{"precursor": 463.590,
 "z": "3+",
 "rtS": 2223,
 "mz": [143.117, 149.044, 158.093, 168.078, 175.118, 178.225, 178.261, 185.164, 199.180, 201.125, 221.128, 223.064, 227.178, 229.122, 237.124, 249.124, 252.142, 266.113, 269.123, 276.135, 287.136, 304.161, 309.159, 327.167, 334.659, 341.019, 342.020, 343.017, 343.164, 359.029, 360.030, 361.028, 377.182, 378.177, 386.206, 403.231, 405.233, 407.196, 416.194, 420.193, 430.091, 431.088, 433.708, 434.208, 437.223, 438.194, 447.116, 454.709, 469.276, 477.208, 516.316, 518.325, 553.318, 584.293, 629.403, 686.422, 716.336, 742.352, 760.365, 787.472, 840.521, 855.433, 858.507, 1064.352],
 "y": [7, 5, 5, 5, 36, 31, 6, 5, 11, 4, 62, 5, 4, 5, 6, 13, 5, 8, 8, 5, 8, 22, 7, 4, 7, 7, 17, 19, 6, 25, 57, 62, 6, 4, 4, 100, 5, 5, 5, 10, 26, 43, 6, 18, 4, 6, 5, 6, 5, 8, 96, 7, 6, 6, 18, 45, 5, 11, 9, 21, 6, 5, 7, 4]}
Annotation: y1-17 158.09; y1 175.12; int. LI-28 199.18; a2 221.13; int. LI 227.18; b2 249.12; int. FQ 276.14; y2-17 287.14; y2 304.16; int. GPAT 327.17; b3 377.18; y3-17 386.21; y3 403.23; b4-18 416.19; b4 434.21; y9-18^2 469.28; y4 516.32; y5 629.40; y6 686.42; b8-18 742.35; b8 760.37; y7 787.47; b9-18 855.43; y8 858.51
Sequences that fit:
1) TFQGPATGLIVER (almost certain, 99%)
PTMs: none | Molecular formula: C62H101N17O19 | Monoisotopic mass: 1387.7460 Da | Explained intensity: 52% | Backbone bonds with an ion: 11 of 12 | Precursor neutral mass: 1387.748 Da | Order not shown by the fragments: T1-F2

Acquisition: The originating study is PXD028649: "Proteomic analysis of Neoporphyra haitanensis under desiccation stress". Sampled organism(s): Pyropia haitanensis. Sample conditions: material: thalli; treatment: desiccation to 5% relative water content. The enzyme used for digestion was trypsin. Instrument: Orbitrap Fusion Lumos, HCD.